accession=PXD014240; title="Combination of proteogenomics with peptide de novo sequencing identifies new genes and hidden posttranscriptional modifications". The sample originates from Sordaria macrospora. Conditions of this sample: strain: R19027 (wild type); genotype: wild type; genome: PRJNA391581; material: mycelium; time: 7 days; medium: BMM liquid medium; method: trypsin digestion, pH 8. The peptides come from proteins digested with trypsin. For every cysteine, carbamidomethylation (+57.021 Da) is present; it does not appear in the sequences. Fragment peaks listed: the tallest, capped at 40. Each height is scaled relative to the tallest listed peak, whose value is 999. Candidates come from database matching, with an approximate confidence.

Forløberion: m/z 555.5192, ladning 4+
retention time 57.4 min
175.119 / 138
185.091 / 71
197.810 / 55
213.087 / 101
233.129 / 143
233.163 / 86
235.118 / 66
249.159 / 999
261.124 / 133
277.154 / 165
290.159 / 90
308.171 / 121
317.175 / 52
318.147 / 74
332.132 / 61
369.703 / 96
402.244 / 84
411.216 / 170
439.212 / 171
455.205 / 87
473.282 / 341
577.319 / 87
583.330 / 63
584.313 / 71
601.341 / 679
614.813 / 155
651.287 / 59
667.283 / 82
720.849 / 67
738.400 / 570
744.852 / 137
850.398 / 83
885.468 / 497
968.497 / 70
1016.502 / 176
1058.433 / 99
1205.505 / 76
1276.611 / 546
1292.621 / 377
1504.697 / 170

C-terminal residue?
Arginine, written R.

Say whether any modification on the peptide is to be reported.
Yes, the following: oxidation on M3.

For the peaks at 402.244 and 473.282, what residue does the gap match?
Peak-to-peak difference 71.038; matches alanine (A), residue mass 71.037.

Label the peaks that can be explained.
y(1) +R 175.119, y(3) +NL 402.244, y(4) +A 473.282, y(5) +Q 601.341, y(6) +H 738.400, y(6)++ 369.703, y(7) +F 885.468, y(8) +M 1016.502, y(10) +PY 1276.611, y(12)++ +PD 744.852, b(2) +YL 277.154, y(5)-NH3 584.313, a(2) 249.159, int(PD-CO) 185.091, int(PD) 213.087, int(LM[+15.9949]-CO) 233.129, int(HP) 235.118, int(LM[+15.9949]) 261.124, int(GLH) 308.171, int(LM[+15.9949]G) 318.147, int(M[+15.9949]GLH) 455.205

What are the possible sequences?
YLM[+15.9949]GLHPDPYMFHQANLR - highly likely, 95%

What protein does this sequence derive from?
Extracellular serine-rich protein (SMACR_08770, A0A8S8ZLK9), residues 541 to 558.